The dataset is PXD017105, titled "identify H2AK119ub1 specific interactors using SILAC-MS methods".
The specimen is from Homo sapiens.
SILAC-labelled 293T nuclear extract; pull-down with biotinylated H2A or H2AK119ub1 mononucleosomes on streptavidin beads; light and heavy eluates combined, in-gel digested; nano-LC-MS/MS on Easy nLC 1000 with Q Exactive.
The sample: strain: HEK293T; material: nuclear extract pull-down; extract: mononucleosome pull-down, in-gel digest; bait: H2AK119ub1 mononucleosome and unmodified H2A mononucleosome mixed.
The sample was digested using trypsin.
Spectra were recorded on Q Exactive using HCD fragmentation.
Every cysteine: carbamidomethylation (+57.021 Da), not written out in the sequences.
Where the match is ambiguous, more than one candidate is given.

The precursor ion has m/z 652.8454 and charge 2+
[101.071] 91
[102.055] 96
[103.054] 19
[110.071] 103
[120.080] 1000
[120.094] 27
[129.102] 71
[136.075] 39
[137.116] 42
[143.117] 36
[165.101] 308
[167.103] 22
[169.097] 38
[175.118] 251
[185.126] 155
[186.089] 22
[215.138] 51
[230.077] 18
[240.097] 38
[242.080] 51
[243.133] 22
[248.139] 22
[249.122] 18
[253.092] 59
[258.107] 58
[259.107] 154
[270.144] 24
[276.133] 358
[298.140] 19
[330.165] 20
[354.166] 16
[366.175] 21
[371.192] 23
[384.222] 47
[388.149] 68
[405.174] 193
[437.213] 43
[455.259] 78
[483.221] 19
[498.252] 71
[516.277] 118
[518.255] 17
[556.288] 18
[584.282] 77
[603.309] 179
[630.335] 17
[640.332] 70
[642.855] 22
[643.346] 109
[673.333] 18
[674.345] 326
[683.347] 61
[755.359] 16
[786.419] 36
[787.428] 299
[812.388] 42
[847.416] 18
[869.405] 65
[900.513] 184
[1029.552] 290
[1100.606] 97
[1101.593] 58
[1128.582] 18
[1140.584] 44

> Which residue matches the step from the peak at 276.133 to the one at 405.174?
Gap: 129.041 | Match: glutamate (E) | Residue mass: 129.043

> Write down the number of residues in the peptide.
A total of 11 residues.

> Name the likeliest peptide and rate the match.
FQELLASPAYR[Label:13C(6)15N(4)] (confidence 0.99)

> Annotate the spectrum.
m/z 185.126: y1 +R[Label:13C(6)15N(4)]
m/z 516.277: y4 +PAY
m/z 603.309: y5 +S
m/z 674.345: y6 +A
m/z 787.428: y7 +L
m/z 900.513: y8 +L
m/z 1029.552: y9 +E
m/z 276.133: b2 +FQ
m/z 405.174: b3 +E
m/z 518.255: b4 +L
m/z 1140.584: y10-17
m/z 259.107: b2-17
m/z 388.149: b3-17
m/z 248.139: a2
m/z 169.097: internal PA
m/z 215.138: internal EL-28
m/z 240.097: internal QE-18
m/z 243.133: internal EL
m/z 258.107: internal QE
m/z 371.192: internal QEL
m/z 101.071: imm. Q
m/z 102.055: imm. E
m/z 120.080: imm. F
m/z 136.075: imm. Y

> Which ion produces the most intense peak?
m/z: 120.080 | Ion: imm. F | Description: the immonium ion of phenylalanine